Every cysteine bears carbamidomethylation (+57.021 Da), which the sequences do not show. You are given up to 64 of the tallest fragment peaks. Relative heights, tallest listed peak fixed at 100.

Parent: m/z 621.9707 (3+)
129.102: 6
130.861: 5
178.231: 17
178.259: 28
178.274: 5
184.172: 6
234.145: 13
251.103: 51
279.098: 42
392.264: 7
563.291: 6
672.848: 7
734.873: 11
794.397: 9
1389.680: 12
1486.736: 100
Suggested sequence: DYVPTEDSPRLEVESK
Reliability: 0.90
Close rivals: none close
Mods: none
Chemical formula: C80H126N20O31
Monoisotopic mass: 1862.8898 Da
Error: +0.3 ppm
Intensity explained: 72%
Cleavages seen: 4 of 15
Order not shown by the fragments: D1-Y2, T5-E14, S15-K16
Peak identities: 234.145 = y2+, 1389.680 = y12+, 1486.736 = y13+, 279.098 = b2+, 129.102 = y1-H2O+, 734.873 = y13-H2O++, 251.103 = a2+

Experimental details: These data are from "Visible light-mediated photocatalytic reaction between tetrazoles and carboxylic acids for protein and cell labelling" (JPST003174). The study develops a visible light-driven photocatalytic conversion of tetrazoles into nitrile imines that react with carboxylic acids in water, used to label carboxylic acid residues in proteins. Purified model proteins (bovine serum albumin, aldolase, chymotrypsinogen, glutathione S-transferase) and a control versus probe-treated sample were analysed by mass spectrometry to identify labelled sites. Recorded for this sample: material: aldolase protein. Digestion: trypsin. How were the ions fragmented? By HCD.